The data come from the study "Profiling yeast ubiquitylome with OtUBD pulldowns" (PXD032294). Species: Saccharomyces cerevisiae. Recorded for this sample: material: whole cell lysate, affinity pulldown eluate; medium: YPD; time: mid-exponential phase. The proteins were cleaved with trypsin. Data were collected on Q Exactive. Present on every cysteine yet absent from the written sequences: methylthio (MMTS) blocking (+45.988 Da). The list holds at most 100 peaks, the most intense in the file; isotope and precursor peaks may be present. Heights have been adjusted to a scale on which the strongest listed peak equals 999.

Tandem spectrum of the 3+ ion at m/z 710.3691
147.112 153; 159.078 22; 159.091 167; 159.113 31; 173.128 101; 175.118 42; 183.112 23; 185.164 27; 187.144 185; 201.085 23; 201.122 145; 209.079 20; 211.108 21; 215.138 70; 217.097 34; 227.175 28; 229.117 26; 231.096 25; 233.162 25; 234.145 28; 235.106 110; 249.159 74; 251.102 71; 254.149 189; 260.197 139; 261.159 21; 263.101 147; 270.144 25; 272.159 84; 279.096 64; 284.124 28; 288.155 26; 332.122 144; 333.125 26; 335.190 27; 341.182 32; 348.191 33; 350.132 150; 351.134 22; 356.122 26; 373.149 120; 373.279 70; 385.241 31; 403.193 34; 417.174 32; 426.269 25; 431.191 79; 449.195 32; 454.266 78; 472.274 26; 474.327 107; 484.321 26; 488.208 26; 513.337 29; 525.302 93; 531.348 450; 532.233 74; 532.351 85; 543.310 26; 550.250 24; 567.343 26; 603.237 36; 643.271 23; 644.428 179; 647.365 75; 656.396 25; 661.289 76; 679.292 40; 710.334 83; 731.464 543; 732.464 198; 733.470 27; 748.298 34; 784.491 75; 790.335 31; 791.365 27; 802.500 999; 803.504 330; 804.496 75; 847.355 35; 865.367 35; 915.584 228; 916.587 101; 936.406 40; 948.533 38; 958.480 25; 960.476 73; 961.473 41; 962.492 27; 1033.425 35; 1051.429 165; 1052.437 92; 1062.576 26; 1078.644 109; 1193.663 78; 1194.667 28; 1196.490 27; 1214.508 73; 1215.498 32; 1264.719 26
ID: FDSVTEWADYIASLGTLLK
Match confidence: fairly high
Modified residues: none
Error: +5.9 ppm
Cleavages seen: 17 of 18
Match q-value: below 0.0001
Source protein: Protein DOP1 (DOP1, Q03921)
Position in protein: 35-53
Taxon: Saccharomyces cerevisiae
Neutral mass: 2128.085 Da
Matched peaks:
147.11: y1+
260.20: y2+
373.28: y3+
187.14: y3++
474.33: y4+
531.35: y5+
644.43: y6+
731.46: y7+
802.50: y8+
915.58: y9+
1078.64: y10+
1193.66: y11+
1264.72: y12+
263.10: b2+
350.13: b3+
449.20: b4+
550.25: b5+
679.29: b6+
865.37: b7+
936.41: b8+
1051.43: b9+
1214.51: b10+
513.34: y5-H2O+
784.49: y8-H2O+
332.12: b3-H2O+
431.19: b4-H2O+
532.23: b5-H2O+
661.29: b6-H2O+
847.36: b7-H2O+
1033.43: b9-H2O+
1196.49: b10-H2O+
235.11: a2+
173.13: internal VT-CO
183.11: internal VT-H2O
201.12: internal VT
215.14: internal TL
227.18: internal LL
231.10: internal TE
251.10: internal DY-CO
254.15: internal IAS-H2O
270.14: internal SVT-H2O
272.16: internal IAS
279.10: internal DY
288.16: internal SVT
348.19: internal YIA
373.15: internal WAD
385.24: internal IASL
417.17: internal TEW
159.09: imm W
333.13: b3-H2O+ isotope
351.13: b3+ isotope
532.35: y5+ isotope
732.46: y7+ isotope
733.47: y7+ 2nd isotope
803.50: y8+ isotope
916.59: y9+ isotope
1052.44: b9+ isotope
1194.67: y11+ isotope